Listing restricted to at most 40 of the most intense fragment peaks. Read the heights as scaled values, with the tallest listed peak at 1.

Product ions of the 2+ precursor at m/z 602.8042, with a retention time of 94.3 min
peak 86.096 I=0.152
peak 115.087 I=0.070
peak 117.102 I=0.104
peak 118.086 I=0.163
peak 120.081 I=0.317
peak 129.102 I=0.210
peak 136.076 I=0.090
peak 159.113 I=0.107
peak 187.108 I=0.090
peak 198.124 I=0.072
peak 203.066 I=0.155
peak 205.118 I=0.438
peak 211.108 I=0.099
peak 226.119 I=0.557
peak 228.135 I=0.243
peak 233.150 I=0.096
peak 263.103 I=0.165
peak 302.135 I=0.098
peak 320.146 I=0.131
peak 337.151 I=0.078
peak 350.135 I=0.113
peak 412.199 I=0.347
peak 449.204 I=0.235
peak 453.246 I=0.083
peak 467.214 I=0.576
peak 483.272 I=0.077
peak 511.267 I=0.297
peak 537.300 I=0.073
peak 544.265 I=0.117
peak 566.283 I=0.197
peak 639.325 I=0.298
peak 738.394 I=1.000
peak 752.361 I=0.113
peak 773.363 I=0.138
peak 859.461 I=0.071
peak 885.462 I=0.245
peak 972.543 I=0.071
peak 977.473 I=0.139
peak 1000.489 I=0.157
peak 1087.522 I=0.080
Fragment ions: 118.086 -> y1 | 205.118 -> y2 | 320.146 -> y3 | 467.214 -> y4 | 566.283 -> y5 | 752.361 -> y6 | 977.473 -> y8 | 228.135 -> b2 | 453.246 -> b4 | 639.325 -> b5 | 738.394 -> b6 | 885.462 -> b7 | 1000.489 -> b8 | 1087.522 -> b9 | 187.108 -> y2-H2O | 302.135 -> y3-H2O | 449.204 -> y4-H2O | 211.108 -> b2-NH3 | 198.124 -> int(QP-CO) | 203.066 -> int(DS) | 226.119 -> int(QP) | 263.103 -> int(FD) | 350.135 -> int(FDS) | 412.199 -> int(PQW) | 511.267 -> int(PQWV) | 773.363 -> int(PQWVFD) | 120.081 -> Imm-F
Call: VQPQWVFDSV
Probability: 0.99
Mods: none | Elemental formula: C57H81N13O16 | Share of listed intensity explained: 83% | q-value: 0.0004 | Precursor neutral mass: 1203.594 Da

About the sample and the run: The material is from Homo sapiens. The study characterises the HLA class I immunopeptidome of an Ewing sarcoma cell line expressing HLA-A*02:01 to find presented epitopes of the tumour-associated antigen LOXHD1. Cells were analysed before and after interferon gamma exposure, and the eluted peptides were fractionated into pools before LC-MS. A protease was not used on the sample before the peptides were measured. Instrument used: Orbitrap Fusion. Fragmentation used: HCD.